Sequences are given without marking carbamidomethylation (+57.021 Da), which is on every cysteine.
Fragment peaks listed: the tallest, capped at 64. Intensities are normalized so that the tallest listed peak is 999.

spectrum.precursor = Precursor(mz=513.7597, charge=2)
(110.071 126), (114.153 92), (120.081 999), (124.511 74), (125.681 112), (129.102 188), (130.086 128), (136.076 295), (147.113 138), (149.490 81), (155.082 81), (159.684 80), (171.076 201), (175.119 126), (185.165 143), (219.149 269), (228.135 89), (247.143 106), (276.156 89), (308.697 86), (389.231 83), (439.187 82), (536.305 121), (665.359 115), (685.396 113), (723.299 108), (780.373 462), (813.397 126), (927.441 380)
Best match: VFDEFLEK (confidence 99%)
Molecular formula: C49H71N9O15
Precursor error: -2.1 ppm
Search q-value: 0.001
Order not fixed by the main ion series: D3-E4, F5-L6
Ions assigned: 120.081 -> imm(F), 129.102 -> y1-H2O, 130.086 -> y1-NH3, 147.113 -> y1, 219.149 -> a2, 247.143 -> b2, 276.156 -> y2, 536.305 -> y4, 780.373 -> y6, 927.441 -> y7

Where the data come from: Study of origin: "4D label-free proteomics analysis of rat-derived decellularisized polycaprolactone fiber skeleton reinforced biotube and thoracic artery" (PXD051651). Organism(s): Rattus norvegicus. Sample details: material: decellularized polycaprolactone fiber reinforced biotube. Cleavage enzyme: trypsin. Data were collected with HCD fragmentation on Orbitrap Fusion.